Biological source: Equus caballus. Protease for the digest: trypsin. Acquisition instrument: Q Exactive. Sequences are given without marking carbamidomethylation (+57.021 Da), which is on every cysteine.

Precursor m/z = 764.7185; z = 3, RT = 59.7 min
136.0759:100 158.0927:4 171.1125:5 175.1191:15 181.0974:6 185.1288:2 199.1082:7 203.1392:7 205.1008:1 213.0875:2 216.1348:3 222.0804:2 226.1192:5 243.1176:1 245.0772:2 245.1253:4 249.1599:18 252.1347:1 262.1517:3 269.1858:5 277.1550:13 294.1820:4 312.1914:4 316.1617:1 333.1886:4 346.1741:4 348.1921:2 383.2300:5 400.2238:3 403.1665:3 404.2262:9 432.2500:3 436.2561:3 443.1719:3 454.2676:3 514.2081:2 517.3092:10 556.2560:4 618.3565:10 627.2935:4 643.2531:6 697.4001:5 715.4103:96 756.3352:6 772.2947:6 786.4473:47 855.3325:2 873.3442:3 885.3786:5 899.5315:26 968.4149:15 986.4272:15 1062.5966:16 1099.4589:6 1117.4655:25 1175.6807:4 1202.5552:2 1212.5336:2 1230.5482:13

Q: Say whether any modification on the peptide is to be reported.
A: Yes, report deamidation on Q8.

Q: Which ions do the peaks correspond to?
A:
y1: 175.12
y2: 262.15
y3: 333.19
y4: 404.23
y5: 517.31
y6: 618.36
y7: 715.41
y8: 786.45
y9: 899.53
y10: 1062.60
y11: 1175.68
b5: 556.26
b6: 627.29
b7: 756.34
b8: 885.38
b9: 986.43
b10: 1117.47
b11: 1230.55
y1-NH3: 158.09
y2-NH3: 245.13
y3-NH3: 316.16
y7-H2O: 697.40
b9-H2O: 968.41
b10-H2O: 1099.46
b11-H2O: 1212.53
a11: 1202.56
internal PT-CO: 171.11
internal PT-H2O: 181.10
internal LA: 185.13
internal PT: 199.11
internal PQ: 226.12
internal LY-CO: 249.16
internal LY: 277.16
internal PTL-H2O: 294.18
internal PTL: 312.19
internal YLA: 348.19
internal LAPT: 383.23
internal PQGC: 443.17
internal PTLAA: 454.27
internal PQGCA: 514.21
internal PQGCAE: 643.25
immonium Y: 136.08

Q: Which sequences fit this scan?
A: LPQGCAEQ(+0.98)TMLYLAPTLAASR
ID confidence: 0.98